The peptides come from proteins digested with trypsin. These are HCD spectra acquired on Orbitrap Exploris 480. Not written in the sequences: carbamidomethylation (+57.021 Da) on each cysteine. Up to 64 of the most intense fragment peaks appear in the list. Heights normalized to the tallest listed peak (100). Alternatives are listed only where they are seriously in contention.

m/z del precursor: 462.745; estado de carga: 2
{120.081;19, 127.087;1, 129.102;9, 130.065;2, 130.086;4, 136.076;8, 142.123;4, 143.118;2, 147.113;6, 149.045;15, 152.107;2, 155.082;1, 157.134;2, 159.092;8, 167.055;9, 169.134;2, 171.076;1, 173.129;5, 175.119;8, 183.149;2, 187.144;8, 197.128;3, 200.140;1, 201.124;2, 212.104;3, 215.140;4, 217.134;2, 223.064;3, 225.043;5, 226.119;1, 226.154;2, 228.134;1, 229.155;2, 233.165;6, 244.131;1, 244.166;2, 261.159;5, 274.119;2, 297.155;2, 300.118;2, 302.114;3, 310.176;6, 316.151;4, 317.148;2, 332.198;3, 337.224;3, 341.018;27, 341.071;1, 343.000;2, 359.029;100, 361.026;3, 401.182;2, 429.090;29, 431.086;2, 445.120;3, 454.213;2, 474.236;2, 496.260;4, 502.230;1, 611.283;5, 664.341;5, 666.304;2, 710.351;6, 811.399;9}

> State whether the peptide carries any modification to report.
No modification to report.

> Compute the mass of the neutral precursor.
923.475 Da; that is (m/z − 1.00728) times 2.

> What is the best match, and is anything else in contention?
  ITVDWYK	near certain, 99%

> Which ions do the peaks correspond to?
y1 147.11, y2 310.18, y3 496.26, y4 611.28, y5 710.35, y6 811.40, b2 215.14, y1-H2O 129.10, y1-NH3 130.09, b2-H2O 197.13, a2 187.14, immonium Y 136.08, immonium W 159.09

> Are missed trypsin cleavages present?
No site was missed.

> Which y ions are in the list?
y1, y2, y3, y4, y5 and y6.